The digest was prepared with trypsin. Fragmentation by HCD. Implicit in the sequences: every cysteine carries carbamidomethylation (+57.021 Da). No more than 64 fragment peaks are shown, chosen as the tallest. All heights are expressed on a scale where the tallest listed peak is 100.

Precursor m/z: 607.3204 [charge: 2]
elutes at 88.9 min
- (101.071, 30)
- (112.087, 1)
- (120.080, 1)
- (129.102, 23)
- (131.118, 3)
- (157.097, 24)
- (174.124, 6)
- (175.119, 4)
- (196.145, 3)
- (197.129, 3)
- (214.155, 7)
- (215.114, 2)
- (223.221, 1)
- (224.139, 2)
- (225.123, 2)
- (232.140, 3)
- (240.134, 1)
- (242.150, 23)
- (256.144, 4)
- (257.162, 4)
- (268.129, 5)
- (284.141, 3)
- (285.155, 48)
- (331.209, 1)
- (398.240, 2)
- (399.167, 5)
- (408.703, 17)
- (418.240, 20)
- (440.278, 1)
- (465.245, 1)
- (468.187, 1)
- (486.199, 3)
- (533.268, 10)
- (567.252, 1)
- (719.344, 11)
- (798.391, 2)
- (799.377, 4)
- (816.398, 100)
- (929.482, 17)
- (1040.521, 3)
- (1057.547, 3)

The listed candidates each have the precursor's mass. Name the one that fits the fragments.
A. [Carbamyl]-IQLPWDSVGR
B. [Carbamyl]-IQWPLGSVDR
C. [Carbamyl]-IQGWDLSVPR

Option A: [Carbamyl]-IQLPWDSVGR. Matched b and y ions by option: 14 for A, 7 for B and 6 for C.

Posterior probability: 99%
Peak labels: 175.119: y1, 232.140: y2, 331.209: y3, 418.240: y4, 533.268: y5, 719.344: y6, 816.398: y7, 408.703: y7^2, 929.482: y8, 465.245: y8^2, 1057.547: y9, 157.097: b1, 285.155: b2, 398.240: b3, 215.114: y2-17, 798.391: y7-18, 799.377: y7-17, 1040.521: y9-17, 268.129: b2-17, 129.102: a1, 257.162: a2, 214.155: int(QL-28), 242.150: int(QL), 256.144: int(PW-28), 284.141: int(PW), 399.167: int(PWD), 486.199: int(PWDS), 101.071: immonium Q, 112.087: immonium R-17